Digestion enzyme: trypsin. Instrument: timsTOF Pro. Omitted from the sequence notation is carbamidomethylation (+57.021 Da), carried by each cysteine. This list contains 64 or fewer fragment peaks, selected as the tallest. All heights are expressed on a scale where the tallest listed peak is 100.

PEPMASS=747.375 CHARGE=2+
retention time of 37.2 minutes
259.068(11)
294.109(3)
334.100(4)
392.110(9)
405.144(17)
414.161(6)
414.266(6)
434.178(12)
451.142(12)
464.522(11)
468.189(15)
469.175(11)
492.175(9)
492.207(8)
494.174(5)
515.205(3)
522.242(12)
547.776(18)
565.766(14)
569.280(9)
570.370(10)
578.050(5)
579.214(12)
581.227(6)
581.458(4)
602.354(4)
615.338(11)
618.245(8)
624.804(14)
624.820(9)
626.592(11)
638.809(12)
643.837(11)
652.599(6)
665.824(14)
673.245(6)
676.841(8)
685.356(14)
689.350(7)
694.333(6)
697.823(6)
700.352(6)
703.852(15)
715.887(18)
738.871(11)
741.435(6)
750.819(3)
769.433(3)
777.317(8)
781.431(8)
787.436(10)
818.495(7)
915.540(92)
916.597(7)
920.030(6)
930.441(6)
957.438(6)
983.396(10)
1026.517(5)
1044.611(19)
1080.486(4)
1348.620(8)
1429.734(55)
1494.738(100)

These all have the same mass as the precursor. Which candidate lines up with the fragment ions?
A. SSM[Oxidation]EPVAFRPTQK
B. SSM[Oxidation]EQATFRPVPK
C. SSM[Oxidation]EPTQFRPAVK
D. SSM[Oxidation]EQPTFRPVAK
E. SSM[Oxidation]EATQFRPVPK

D, that is, SSM[Oxidation]EQPTFRPVAK. Number of matched b and y ions: 2 for A, 4 for B, 6 for C, 10 for D and 2 for E.

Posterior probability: 0.99
Assignments: y8 at 915.540, int(M[Oxidation]EQ) at 405.144, y12 2+ at 703.852, b11 2+ at 638.809, b4 at 451.142, b5 at 579.214, p-NH3 2+ at 738.871, y5 at 570.370, int(SM[Oxidation]EQ) at 492.175, b7 at 777.317, y7 at 818.495, y4 at 414.266, b9 at 1080.486, a3 at 294.109